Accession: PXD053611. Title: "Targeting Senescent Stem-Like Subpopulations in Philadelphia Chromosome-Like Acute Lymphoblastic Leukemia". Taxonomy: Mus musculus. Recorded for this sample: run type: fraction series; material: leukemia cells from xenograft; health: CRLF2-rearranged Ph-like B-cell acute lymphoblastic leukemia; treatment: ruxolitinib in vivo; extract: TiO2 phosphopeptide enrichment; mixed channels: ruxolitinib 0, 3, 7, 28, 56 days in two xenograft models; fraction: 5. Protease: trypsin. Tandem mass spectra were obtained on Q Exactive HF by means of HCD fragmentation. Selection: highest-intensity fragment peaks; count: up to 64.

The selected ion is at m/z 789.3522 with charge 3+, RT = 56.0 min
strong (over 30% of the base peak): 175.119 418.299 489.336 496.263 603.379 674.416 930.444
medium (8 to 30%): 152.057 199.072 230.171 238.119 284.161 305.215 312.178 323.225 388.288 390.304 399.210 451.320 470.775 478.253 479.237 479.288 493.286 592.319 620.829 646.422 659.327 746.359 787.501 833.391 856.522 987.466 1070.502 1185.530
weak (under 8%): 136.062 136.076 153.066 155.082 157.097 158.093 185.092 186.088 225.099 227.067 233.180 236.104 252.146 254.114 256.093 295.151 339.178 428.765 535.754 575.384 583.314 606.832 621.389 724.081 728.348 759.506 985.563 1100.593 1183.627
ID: (tmtpro)-LANALS(ph)EDT(ph)GPSSYPSHR (confidence 0.99)
PTMs: a TMTpro tag on the N-terminus, phosphorylation on S6 and phosphorylation on T9; Precursor error: +1.5 ppm; Backbone bonds with an ion: 14 of 17; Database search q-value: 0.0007; Protein: Chemerin-like receptor 1 (Cmklr1, P97468); Location: 332-349; Observed mass: 2365.035 Da; Order not shown by the fragments: S6-T9
Interpreted peaks: 175.119 y1, 312.178 y2, 399.210 y3, 496.263 y4, 659.327 y5, 746.359 y6, 833.391 y7, 930.444 y8, 987.466 y9, 418.299 b1, 489.336 b2, 603.379 b3, 674.416 b4, 787.501 b5, 158.093 y1-NH3, 295.151 y2-NH3, 478.253 y4-H2O, 479.237 y4-NH3, 728.348 y6-H2O, 1070.502 y10-H3PO4, 535.754 y10-H3PO4++, 1185.530 y11-H3PO4, 856.522 b6-H3PO4, 985.563 b7-H3PO4, 1100.593 b8-H3PO4, 390.304 a1, 575.384 a3, 646.422 a4, 759.506 a5, 155.082 internal GP, 157.097 internal PS-CO, 185.092 internal PS, 186.088 internal AN, 225.099 internal SH, 136.076 imm(Y), 305.215 whole tag